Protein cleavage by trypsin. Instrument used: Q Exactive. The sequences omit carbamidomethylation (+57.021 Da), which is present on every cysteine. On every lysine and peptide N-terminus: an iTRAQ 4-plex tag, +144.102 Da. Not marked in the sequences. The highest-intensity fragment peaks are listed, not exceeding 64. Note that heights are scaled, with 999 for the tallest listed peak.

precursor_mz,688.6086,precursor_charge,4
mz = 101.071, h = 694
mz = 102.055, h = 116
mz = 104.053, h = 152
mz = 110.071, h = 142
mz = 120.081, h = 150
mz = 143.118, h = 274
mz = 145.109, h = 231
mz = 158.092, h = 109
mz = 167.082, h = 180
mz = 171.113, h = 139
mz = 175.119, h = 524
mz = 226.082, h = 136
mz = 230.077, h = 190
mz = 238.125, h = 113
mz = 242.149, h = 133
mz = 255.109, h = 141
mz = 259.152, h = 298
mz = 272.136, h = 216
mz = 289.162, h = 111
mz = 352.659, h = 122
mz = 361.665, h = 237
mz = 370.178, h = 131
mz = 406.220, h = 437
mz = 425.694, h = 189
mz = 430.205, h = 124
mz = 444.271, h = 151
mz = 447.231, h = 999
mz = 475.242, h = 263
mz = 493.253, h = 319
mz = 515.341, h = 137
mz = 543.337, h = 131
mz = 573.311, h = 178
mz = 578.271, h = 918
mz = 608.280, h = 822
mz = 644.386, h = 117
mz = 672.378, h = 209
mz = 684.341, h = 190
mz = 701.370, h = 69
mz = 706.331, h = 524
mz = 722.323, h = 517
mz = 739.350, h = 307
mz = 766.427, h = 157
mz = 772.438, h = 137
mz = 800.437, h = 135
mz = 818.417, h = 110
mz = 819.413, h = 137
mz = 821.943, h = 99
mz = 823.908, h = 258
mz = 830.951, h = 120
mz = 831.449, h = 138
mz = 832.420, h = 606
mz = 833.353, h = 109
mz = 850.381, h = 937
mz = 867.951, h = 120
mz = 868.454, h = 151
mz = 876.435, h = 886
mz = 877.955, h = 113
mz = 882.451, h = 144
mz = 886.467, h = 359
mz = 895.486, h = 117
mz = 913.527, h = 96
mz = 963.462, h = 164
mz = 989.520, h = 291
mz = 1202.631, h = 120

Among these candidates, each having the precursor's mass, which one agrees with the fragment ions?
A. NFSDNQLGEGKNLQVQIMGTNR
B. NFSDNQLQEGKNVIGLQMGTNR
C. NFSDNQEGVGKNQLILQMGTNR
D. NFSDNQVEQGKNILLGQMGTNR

Option B, NFSDNQLQEGKNVIGLQMGTNR.

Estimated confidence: 99%
Peaks accounted for: 101.07 -> imm Q, 102.06 -> imm E, 104.05 -> imm M, 120.08 -> imm F, 143.12 -> int IG-CO, 145.11 -> whole tag, 158.09 -> y1-NH3, 171.11 -> int IG, 175.12 -> y1, 230.08 -> int DN, 242.15 -> int QL, 259.15 -> b1, 272.14 -> y2-NH3, 289.16 -> y2, 406.22 -> b2, 430.21 -> y4-NH3, 444.27 -> int GKN, 447.23 -> y4, 475.24 -> b3-H2O, 493.25 -> b3, 543.34 -> int GKNV, 573.31 -> int EGKN, 578.27 -> y5, 608.28 -> b4, 706.33 -> y6, 722.32 -> b5, 766.43 -> y13++, 819.41 -> y7, 821.94 -> y14-H2O++, 823.91 -> b12-NH3++, 830.95 -> y14++, 831.45 -> y14++ iso1, 832.42 -> b12++, 833.35 -> b6-NH3, 850.38 -> b6, 876.44 -> y8, 886.47 -> y15-NH3++, 963.46 -> b7, 989.52 -> y9, 1202.63 -> y11